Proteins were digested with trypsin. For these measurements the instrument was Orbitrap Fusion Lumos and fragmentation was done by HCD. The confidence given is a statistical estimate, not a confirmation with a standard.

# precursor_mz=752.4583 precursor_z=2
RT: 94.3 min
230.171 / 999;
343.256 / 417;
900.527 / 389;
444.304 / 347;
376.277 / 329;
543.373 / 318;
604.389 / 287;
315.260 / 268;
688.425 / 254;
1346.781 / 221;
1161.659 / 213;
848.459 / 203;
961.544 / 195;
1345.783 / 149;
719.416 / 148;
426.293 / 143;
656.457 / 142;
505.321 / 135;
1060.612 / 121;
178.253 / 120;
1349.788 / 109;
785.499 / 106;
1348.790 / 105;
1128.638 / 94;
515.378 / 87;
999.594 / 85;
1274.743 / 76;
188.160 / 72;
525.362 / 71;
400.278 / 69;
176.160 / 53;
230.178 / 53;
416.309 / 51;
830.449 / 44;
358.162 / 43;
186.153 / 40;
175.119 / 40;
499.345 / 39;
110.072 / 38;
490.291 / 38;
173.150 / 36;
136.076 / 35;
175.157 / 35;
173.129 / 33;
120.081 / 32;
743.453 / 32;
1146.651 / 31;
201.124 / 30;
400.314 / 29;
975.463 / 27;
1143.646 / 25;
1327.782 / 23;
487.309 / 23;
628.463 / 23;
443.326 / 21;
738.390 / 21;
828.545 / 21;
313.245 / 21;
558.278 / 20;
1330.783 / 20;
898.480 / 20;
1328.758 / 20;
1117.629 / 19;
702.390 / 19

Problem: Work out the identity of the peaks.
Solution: [(173.129, "int TV-CO"), (201.124, "int TV"), (230.171, "tag ion"), (315.260, "a1"), (343.256, "b1"), (358.162, "int IED"), (376.277, "y1"), (416.309, "a2"), (426.293, "b2-H2O"), (444.304, "b2"), (487.309, "y2-H2O"), (505.321, "y2"), (515.378, "a3"), (525.362, "b3-H2O"), (543.373, "b3"), (604.389, "y3"), (628.463, "a4"), (656.457, "b4"), (702.390, "y4-NH3"), (719.416, "y4"), (743.453, "precursor-H2O++"), (785.499, "b5"), (830.449, "y5-H2O"), (848.459, "y5"), (900.527, "b6"), (961.544, "y6"), (999.594, "b7"), (1060.612, "y7"), (1128.638, "b8"), (1143.646, "y8-H2O"), (1161.659, "y8")]

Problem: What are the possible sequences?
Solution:
#1 [TMT6plex]-LTVIEDVEK[TMT6plex] - 99%

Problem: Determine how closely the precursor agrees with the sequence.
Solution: The theoretical value, m/z 752.4554, yields a relative error of +3.9 ppm.

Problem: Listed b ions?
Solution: b1, b2, b3, b4, b5, b6, b7 and b8.

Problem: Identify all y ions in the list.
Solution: y1, y2, y3, y4, y5, y6, y7 and y8.

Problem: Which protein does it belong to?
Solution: DUF4309 domain-containing protein (Dhaf_2143, B8FS39), residues 100 to 108.